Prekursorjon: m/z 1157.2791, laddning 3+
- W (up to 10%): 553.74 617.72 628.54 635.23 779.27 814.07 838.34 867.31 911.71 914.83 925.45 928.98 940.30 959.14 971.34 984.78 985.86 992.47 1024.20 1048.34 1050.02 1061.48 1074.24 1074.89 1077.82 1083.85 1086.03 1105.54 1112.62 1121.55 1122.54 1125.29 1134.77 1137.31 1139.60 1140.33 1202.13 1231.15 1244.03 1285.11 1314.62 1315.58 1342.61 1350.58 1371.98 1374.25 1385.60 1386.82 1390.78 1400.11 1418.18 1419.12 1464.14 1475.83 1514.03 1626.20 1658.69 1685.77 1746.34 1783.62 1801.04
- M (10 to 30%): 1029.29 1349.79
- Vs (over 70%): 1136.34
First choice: [TMT6plex]-SYWLSTTAPLPM[Oxidation]MPVAEDEIK[TMT6plex]PYISR
Assignment confidence: 0.50
Next best: [TMT6plex]-SYWLSTTAPLPMM[Oxidation]PVAEDEIK[TMT6plex]PYISR (confidence 0.40)
From protein: Collagen alpha-2(IV) chain (COL4A2, P08572); Taxon: Homo sapiens; Neutral mass: 3468.815 Da
Ion assignments for the first candidate: 635.23 -> y5, 992.47 -> y6, 1121.55 -> b8-H2O, 1139.60 -> b8, 1349.79 -> y9 or b10

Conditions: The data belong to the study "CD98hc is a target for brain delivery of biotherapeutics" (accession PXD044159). Source species: Homo sapiens. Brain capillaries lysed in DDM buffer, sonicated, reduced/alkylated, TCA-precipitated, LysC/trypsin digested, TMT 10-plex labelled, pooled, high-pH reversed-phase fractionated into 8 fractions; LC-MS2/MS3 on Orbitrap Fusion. Enzymatic digestion was performed using trypsin. Instrument used: Orbitrap Fusion. Fragmentation used: CID. Fragment masses are of low resolution, good to about 0.5 m/z.